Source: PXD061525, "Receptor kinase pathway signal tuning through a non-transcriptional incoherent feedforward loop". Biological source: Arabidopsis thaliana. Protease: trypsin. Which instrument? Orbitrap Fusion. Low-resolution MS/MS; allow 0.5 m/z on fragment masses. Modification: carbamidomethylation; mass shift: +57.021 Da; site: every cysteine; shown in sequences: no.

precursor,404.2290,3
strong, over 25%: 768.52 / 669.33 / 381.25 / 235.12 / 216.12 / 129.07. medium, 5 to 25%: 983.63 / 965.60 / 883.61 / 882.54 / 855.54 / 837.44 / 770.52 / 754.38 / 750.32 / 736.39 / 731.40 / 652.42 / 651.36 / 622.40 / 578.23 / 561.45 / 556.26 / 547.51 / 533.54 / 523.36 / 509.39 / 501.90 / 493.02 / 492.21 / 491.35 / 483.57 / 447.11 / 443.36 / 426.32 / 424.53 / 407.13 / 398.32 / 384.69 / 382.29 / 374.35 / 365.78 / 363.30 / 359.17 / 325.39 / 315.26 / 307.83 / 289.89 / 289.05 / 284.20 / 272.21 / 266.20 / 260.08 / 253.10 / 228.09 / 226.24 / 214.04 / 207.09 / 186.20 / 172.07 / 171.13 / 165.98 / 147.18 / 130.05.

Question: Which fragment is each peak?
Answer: 147.18 (y1); 284.20 (y2); 381.25 (y3); 509.39 (y4); 669.33 (y5); 768.52 (y6); 384.69 (y6++); 882.54 (y7); 983.63 (y8); 556.26 (y9++); 228.09 (b2); 443.36 (b4); 129.07 (y1-H2O); 266.20 (y2-H2O); 363.30 (y3-H2O); 491.35 (y4-H2O); 965.60 (y8-H2O); 547.51 (y9-H2O++); 426.32 (b4-NH3); 398.32 (parent-H2O+++); 382.29 (y3 isotope); 883.61 (y7 isotope)

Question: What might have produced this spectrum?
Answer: VKTNVCKPHK [confident]

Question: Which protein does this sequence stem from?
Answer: Nitrate reductase [NADH] 2 (NIA2, P11035), residues 483 to 492; number of other genes with the same peptide: 3.

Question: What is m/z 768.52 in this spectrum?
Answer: m/z 768.52, ion y6, the last 6 residues (VCKPHK), charge 1+.